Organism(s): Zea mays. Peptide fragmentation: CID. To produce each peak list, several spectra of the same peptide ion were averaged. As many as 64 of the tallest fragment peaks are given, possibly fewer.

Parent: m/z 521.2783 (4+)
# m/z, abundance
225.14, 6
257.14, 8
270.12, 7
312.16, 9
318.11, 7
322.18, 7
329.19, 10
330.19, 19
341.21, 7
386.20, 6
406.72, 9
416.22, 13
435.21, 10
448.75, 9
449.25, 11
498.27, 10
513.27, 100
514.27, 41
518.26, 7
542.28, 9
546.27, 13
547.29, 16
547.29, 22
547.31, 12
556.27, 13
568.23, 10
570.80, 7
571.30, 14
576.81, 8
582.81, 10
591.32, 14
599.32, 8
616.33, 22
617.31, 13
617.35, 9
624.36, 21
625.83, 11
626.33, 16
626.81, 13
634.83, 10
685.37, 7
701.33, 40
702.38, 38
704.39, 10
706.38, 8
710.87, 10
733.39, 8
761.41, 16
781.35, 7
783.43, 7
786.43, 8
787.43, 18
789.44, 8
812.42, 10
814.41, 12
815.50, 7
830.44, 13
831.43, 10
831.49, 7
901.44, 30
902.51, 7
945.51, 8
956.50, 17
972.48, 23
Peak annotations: y3 at 329.19, y4 at 416.22, y5 at 513.27, y5²⁺ at 257.14, y7 at 701.33, y8 at 814.41, y9 at 901.44, y10 at 972.48, b11²⁺ at 591.32, b12²⁺ at 634.83, y3-NH3 at 312.16, b5-NH3 at 546.27, b9-NH3 at 956.50, b10-NH3²⁺ at 547.29, b11-NH3²⁺ at 582.81, b12-H2O²⁺ at 625.83, b12-NH3²⁺ at 626.33, b14-H2O²⁺ at 710.87, internal LHA at 322.18, y5 M+1 at 514.27
Best match: QLPSHPSLLHASLGMPSPGR (probable, 90%)
PTMs: none
Formula: C91H148N28O26S
Monoisotopic mass: 2081.0840 Da
Residues whose order the peaks leave open: Q1-H10, G14-M15, P18-R20